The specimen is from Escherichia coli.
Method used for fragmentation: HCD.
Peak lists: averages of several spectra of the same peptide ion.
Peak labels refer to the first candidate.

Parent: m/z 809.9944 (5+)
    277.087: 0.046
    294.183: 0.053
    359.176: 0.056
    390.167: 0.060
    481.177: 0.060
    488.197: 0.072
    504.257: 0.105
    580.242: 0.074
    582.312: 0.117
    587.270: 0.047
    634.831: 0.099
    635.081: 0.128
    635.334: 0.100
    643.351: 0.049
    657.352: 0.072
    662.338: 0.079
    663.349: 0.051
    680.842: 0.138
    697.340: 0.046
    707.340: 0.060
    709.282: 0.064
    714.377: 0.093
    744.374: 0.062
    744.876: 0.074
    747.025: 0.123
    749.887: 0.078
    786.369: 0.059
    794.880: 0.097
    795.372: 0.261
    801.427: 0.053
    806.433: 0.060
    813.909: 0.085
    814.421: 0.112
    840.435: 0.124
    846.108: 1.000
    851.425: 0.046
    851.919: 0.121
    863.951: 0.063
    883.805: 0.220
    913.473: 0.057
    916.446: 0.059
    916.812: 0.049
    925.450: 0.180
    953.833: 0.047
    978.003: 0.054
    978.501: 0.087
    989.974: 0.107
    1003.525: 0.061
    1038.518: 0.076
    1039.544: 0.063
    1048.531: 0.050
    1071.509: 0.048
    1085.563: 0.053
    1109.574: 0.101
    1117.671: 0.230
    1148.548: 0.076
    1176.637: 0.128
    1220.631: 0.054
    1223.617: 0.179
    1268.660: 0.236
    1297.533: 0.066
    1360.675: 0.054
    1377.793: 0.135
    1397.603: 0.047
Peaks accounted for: int(M[Oxidation]E) at 277.09; b4 at 481.18; b5 at 580.24; y4 at 582.31; y11++ at 680.84; y5 at 697.34; b6 at 709.28; y23+++ at 846.11; y24+++ at 883.81; y25+++ at 916.81; y7 at 925.45; y16++ at 978.50; y27+++ at 1003.53; y8 at 1038.52; y9 at 1109.57; y10 at 1223.62; y23++ at 1268.66; y11 at 1360.68; b12 at 1397.60
Best candidate: GFM[Oxidation]EVETPMMQ[Deamidated]VIPGGAAARPFITHHNALDLDMYLR
Est. probability: 85%
Monoisotopic mass: 4044.9359 Da
Matched intensity: 43%
Source protein: Lysine--tRNA ligase (lysS, P0A8N3)